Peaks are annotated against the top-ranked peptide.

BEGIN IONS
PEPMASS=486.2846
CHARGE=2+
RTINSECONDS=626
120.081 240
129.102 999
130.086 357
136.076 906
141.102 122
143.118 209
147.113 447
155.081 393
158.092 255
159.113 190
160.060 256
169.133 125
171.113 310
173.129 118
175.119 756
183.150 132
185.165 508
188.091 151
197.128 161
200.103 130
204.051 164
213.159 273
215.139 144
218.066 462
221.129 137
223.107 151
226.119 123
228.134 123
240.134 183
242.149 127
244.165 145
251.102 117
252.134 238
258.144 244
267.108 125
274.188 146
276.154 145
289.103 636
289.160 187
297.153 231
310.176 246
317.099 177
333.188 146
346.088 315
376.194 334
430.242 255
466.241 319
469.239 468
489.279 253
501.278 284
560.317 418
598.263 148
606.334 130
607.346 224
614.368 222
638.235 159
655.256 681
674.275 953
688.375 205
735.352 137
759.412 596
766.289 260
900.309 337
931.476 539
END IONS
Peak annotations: 175.119 (y1 +R), 333.188 (y3 +AS), 489.279 (y5 +GV), 560.317 (y6 +A), 688.375 (y7 +Q), 759.412 (y8 +A), 213.159 (b2 +VL), 158.092 (y1-NH3), 185.165 (a2)
Best match: VLAQAGVASR
Posterior probability: 0.99
PTMs: none
Monoisotopic mass: 970.5560 Da
Precursor error: -1.4 ppm
Intensity explained: 18%
Measured neutral mass: 970.555 Da

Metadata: The protease here was trypsin. Fragmentation by HCD; spectra measured on Q Exactive HF.